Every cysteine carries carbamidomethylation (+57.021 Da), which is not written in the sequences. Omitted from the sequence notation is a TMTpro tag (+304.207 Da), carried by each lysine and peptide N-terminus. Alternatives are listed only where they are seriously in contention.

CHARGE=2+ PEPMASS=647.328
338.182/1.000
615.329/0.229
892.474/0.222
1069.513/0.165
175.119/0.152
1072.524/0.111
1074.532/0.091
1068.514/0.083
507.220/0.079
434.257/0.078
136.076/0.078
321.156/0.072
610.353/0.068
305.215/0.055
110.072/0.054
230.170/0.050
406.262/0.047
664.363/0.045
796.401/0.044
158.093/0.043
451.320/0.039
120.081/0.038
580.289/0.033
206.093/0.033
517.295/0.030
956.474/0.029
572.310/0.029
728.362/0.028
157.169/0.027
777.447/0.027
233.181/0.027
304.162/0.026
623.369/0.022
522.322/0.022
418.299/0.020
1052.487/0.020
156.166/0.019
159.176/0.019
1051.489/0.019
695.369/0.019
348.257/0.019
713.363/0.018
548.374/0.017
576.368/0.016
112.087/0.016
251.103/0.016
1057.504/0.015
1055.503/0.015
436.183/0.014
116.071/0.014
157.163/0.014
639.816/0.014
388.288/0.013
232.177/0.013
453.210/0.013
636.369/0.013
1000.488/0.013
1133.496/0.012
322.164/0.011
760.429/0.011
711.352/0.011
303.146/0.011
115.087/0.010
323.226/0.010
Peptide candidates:
1. EM[Oxidation]FLDYR: confident
Elemental formula: C52[13C]7H89N11[15N]2O17S | Intensity explained: 63% | Bonds covered: 6 of 6 | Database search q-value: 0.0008 | Source protein: ADP-ribosylation factor-like protein 2-binding protein (ARL2BP, Q9Y2Y0) | Species: Homo sapiens | Observed mass: 1292.641 Da | Residues the ladder does not order: none
What each peak is:
338.182  y2+
615.329  p-CH4SO++
892.474  b5-CH4SO+
175.119  y1+
434.257  b1+
136.076  imm(Y)
321.156  y2-NH3+
305.215  cleaved tag
406.262  a1+
664.363  b3-CH4SO+
796.401  y6-CH4SO+
158.093  y1-NH3+
120.081  imm(F)
517.295  b2-CH4SO+
956.474  b5+
728.362  b3+
777.447  b4-CH4SO+
713.363  y5+
112.087  imm(R-NH3)
436.183  y3-NH3+
453.210  y3+

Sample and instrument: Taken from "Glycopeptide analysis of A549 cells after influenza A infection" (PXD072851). Sample details: organism: Homo sapiens; influenza A virus; strain: A549; material: cells; fraction: F14. The protein sample was treated with trypsin for digestion. Fragmentation: HCD.